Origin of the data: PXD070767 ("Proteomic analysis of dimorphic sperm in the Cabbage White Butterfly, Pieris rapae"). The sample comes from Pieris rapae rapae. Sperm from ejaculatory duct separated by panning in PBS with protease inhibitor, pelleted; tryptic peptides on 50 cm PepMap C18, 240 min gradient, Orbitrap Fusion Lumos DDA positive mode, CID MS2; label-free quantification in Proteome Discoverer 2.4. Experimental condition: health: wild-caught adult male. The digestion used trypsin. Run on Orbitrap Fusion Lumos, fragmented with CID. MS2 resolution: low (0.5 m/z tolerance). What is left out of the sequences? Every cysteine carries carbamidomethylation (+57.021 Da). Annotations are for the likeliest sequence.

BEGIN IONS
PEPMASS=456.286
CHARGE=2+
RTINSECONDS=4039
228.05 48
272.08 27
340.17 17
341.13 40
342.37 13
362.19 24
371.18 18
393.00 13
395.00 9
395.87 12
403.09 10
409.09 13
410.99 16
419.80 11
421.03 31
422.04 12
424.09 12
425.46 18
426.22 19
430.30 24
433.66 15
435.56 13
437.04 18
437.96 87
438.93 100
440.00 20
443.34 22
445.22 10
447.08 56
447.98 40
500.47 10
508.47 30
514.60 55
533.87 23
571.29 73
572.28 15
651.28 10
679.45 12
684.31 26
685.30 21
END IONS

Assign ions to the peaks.
y2 +PR 272.08; y3 +V 371.18; y5 +LS 571.29; y6 +I 684.31; b2 +LN 228.05; b3 +I 341.13; precursor-H2O²⁺ 447.08; y5 iso1 572.28

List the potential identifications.
LNILSVPR
Certainty: 0.90

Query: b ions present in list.
b2 and b3.

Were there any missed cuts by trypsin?
No.

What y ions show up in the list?
y2, y3, y5 and y6.

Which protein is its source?
Uncharacterized protein (PIBRA_LOCUS11478, A0A9P0TND4, Pieris brassicae), residues 21 to 28 (shared; other genes: 1).